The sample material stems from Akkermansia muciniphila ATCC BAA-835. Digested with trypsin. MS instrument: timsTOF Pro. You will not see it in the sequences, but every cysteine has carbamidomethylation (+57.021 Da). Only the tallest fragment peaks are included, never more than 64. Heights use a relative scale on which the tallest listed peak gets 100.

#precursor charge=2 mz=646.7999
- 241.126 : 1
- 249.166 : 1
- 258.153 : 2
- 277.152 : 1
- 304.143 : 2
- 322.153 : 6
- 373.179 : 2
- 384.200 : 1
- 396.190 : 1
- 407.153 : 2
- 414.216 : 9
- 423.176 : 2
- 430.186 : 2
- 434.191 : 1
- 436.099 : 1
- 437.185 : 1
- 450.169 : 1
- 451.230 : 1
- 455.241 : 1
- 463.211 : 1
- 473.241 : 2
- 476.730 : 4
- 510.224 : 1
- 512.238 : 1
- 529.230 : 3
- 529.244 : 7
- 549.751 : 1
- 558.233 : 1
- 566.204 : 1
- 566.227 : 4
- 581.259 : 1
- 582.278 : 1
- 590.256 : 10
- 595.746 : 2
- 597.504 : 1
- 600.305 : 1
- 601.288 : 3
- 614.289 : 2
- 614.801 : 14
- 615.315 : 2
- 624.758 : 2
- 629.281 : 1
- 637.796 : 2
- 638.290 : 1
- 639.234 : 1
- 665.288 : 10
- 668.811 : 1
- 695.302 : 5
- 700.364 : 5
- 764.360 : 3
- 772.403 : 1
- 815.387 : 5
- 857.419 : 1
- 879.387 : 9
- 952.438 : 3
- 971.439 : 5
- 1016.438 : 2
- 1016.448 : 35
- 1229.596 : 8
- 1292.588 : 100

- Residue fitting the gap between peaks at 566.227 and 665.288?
  The distance between the peaks is 99.061, which fits the residue mass of valine (V), 99.068.

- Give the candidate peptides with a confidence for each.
  LYHDVVEDM[Oxidation]R
Probability correct: 99%

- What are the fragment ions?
  precursor 1292.588; y8 1016.448; precursor-CH4SO^2 614.801; y5 665.288; y9^2 590.256; b3 414.216; y7 879.387; b4 529.244; y2 322.153; b8 971.439; y7-CH4SO 815.387; y6-CH4SO 700.364; y4 566.227; y6 764.360; y2-H2O 304.143; precursor-H2O^2 637.796; int. HDVV 451.230; precursor-NH3^2 638.290; b2 277.152; y3 437.185; y9-H2O^2 581.259

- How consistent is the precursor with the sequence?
  The error is -1.1 ppm, given a calculated m/z of 646.8006.

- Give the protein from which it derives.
  Phosphoribosylformylglycinamidine cyclo-ligase (Amuc_0457, B2UNI3), residues 222 to 231.